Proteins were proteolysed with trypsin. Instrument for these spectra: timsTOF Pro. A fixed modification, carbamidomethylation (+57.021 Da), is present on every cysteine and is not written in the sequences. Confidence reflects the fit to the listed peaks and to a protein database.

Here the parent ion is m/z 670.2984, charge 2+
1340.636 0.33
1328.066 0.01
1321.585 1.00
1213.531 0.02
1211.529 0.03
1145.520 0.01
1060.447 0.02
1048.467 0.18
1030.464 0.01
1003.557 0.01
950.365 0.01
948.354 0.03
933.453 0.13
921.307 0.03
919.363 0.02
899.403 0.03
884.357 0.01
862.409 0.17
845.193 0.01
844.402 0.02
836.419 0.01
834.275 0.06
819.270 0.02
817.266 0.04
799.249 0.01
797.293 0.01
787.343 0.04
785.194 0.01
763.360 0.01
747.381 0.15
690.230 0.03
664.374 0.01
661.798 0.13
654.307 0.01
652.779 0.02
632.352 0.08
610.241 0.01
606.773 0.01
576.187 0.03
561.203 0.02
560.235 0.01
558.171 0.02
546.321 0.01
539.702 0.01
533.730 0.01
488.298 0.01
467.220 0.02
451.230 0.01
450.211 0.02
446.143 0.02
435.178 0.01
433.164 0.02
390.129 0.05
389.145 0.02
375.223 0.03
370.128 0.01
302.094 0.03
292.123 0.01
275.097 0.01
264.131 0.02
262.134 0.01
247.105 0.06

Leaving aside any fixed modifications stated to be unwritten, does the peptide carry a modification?
The answer is no.

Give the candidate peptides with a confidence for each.
QYDADDSGLIDK
Conf.: 99%

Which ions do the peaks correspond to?
262.134 [y2], 375.223 [y3], 488.298 [y4], 632.352 [y6], 747.381 [y7], 862.409 [y8], 933.453 [y9], 467.220 [y9++], 1048.467 [y10], 1211.529 [y11], 292.123 [b2], 844.402 [y8-H2O], 1030.464 [y10-H2O], 275.097 [b2-NH3], 389.145 [b3-H2O], 390.129 [b3-NH3], 576.187 [b5-NH3], 690.230 [b6-H2O], 834.275 [b8-H2O], 948.354 [b9-NH3], 1060.447 [b10-H2O], 264.131 [a2], 302.094 [DAD internal]

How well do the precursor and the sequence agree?
m/z calculated: 670.3042. Resulting error: -8.7 ppm.

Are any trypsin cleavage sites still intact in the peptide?
Count: 0.

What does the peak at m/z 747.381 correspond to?
The peak at m/z 747.381 is y7: the last 7 residues (DSGLIDK), charge 1+.